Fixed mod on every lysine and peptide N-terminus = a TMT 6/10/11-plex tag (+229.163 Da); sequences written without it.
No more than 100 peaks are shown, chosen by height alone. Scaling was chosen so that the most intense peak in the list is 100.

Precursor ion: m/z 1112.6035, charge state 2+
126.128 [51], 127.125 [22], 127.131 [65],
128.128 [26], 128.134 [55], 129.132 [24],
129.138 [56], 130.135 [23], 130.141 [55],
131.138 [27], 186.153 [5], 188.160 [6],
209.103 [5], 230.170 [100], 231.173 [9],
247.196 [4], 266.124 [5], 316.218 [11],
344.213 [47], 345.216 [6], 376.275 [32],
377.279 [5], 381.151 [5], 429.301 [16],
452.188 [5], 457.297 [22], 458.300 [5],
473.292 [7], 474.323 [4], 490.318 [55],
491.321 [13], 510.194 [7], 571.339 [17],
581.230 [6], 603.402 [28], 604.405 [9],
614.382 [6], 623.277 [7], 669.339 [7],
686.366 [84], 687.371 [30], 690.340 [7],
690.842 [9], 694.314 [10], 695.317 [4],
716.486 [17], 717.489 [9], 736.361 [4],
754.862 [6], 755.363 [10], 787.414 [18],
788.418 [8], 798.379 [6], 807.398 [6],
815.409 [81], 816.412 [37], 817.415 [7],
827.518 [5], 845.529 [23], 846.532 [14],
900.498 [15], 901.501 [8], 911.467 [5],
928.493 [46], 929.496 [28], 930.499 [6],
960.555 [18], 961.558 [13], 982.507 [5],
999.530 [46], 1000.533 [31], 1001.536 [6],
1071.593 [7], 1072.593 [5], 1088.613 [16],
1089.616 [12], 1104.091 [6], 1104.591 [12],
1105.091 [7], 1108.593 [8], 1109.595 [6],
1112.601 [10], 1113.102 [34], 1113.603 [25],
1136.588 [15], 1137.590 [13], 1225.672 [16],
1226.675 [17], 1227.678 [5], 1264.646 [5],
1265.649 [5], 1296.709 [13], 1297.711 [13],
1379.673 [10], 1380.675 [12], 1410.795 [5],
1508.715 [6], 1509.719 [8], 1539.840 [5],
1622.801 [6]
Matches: {"NLNDEIAHQDELINK": "high"}
Modified residues: only the fixed ones; Elemental formula: C90[13C]8H160N24[15N]2O32; Calculated mass: 2223.1901 Da; Precursor mass error: +1.1 ppm; Intensity explained: 92%; Bonds covered: 14 of 14; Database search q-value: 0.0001
Peak labels:
126.13 → tag reporter
127.13 → tag reporter
127.13 → tag reporter
128.13 → tag reporter
128.13 → tag reporter
129.13 → tag reporter
129.14 → tag reporter
130.14 → tag reporter
130.14 → tag reporter
131.14 → tag reporter
209.10 → int. AH
230.17 → intact tag
231.17 → intact tag 13C
266.12 → int. HQ
316.22 → a1
344.21 → b1
345.22 → b1 13C
376.28 → y1
377.28 → y1 13C
381.15 → int. HQD
429.30 → a2
452.19 → int. AHQD
457.30 → b2
458.30 → b2 13C
473.29 → y2-NH3
490.32 → y2
491.32 → y2 13C
510.19 → int. HQDE
571.34 → b3
603.40 → y3
604.41 → y3 13C
669.34 → b4-NH3
686.37 → b4
687.37 → b4 13C
690.34 → b10++
690.84 → b10++ 13C
716.49 → y4
717.49 → y4 13C
754.86 → b11++
755.36 → b11++ 13C
787.41 → a5
788.42 → a5 13C
798.38 → b5-NH3
815.41 → b5
816.41 → b5 13C
817.42 → b5 13C2
827.52 → y5-H2O
845.53 → y5
846.53 → y5 13C
900.50 → a6
901.50 → a6 13C
911.47 → b6-NH3
928.49 → b6
929.50 → b6 13C
930.50 → b6 13C2
960.56 → y6
961.56 → y6 13C
982.51 → b7-NH3
999.53 → b7
1000.53 → b7 13C
1001.54 → b7 13C2
1071.59 → y7-NH3
1072.59 → y7-NH3 13C
1088.61 → y7
1089.62 → y7 13C
1104.09 → precursor-NH3++
1104.59 → precursor-NH3++ 13C
1105.09 → precursor-NH3++ 13C2
1108.59 → a8
1109.60 → a8 13C
1112.60 → precursor++
1136.59 → b8
1137.59 → b8 13C
1225.67 → y8
1226.68 → y8 13C
1227.68 → y8 13C2
1264.65 → b9
1265.65 → b9 13C
1296.71 → y9
1297.71 → y9 13C
1379.67 → b10
1380.68 → b10 13C
1508.72 → b11
1509.72 → b11 13C

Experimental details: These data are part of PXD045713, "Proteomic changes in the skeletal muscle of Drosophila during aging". The sample was sourced from Drosophila melanogaster. The study asks how the skeletal muscle proteome of Drosophila changes with age, as part of work on the ubiquitin-conjugating enzyme UBE2D/eff in proteostasis. Thoraces from young (1-week) and old (8-week) male w1118 flies (5 biological replicates each) were TMT-labelled, pooled and fractionated, so every run holds all samples. Protease: trypsin. Setup: Orbitrap Fusion, HCD.